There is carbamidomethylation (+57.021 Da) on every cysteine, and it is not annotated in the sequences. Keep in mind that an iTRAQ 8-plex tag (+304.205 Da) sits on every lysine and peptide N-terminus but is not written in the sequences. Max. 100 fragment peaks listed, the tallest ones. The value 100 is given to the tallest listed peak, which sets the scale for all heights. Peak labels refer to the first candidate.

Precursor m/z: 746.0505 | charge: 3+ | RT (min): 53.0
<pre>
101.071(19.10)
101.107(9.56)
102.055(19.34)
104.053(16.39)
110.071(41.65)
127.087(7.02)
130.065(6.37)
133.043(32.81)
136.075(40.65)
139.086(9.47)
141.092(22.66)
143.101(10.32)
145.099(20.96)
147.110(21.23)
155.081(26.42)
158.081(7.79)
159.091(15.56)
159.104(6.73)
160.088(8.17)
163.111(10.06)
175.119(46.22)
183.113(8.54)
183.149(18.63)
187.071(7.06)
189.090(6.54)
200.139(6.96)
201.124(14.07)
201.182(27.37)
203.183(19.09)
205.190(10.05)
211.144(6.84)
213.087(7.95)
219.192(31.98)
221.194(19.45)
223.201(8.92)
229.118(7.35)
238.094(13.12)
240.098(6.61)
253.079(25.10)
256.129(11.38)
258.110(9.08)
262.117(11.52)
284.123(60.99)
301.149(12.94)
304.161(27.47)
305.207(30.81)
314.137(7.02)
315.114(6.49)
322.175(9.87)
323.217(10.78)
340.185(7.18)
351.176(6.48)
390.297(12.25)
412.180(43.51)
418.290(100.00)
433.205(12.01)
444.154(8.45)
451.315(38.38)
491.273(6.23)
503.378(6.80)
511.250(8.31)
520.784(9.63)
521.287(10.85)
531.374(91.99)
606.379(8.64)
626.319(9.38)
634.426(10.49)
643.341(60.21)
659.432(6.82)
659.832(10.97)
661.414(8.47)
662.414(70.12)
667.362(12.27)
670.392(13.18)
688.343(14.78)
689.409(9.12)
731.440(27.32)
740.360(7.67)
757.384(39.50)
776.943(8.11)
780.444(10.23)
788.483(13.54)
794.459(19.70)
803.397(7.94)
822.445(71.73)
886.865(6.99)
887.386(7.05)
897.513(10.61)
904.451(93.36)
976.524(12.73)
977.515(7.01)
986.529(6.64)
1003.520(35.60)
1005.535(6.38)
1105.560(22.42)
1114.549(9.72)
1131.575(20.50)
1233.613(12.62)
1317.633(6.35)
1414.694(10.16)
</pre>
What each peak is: 175.119 = y1 +R | 304.161 = y2 +E | 433.205 = y3 +E | 643.341 = y5 +PI | 322.175 = y5²⁺ | 757.384 = y6 +N | 904.451 = y7 +F | 1003.520 = y8 +V | 1131.575 = y9 +Q | 1317.633 = y11 +GE | 1414.694 = y12 +P | 418.290 = b1 +L | 531.374 = b2 +L | 662.414 = b3 +M | 822.445 = b4 +C | 976.524 = b6 +PG | 1105.560 = b7 +E | 1233.613 = b8 +Q | 626.319 = y5-NH3 | 740.360 = y6-NH3 | 1114.549 = y9-NH3 | 390.297 = a1 | 503.378 = a2 | 634.426 = a3 | 794.459 = a4 | 127.087 = internal PG-CO | 155.081 = internal PG | 183.149 = internal PI-CO | 187.071 = internal GE | 211.144 = internal PI | 240.098 = internal EQ-H2O | 258.110 = internal EQ | 262.117 = internal FN | 284.123 = internal PGE | 315.114 = internal CPG | 340.185 = internal PIE | 412.180 = internal PGEQ | 444.154 = internal CPGE | 511.250 = internal PGEQV | 101.071 = Imm-Q | 102.055 = Imm-E | 104.053 = Imm-M | 133.043 = Imm-C(cam)
Match: LLMCPGEQVFNPIEER - 0.99
PTMs: only the fixed ones
Mass error: -1.7 ppm
Explained intensity: 59%
Bond coverage: 14 of 15
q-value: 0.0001
From protein: Chitin-binding type-2 domain-containing protein (C7M84_001324, A0A3R7MLF6)
Position in protein: 213-228
Species: Penaeus vannamei
Specificity: one end was not made by the enzyme
Residues whose order the peaks leave open: P12-I13

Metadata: Material from Penaeus vannamei was analysed. Sample details: material: hepatopancreas; treatment: white spot syndrome virus infection; time: 12 h post infection. The proteins underwent trypsin digestion. Acquisition was done on Q Exactive HF.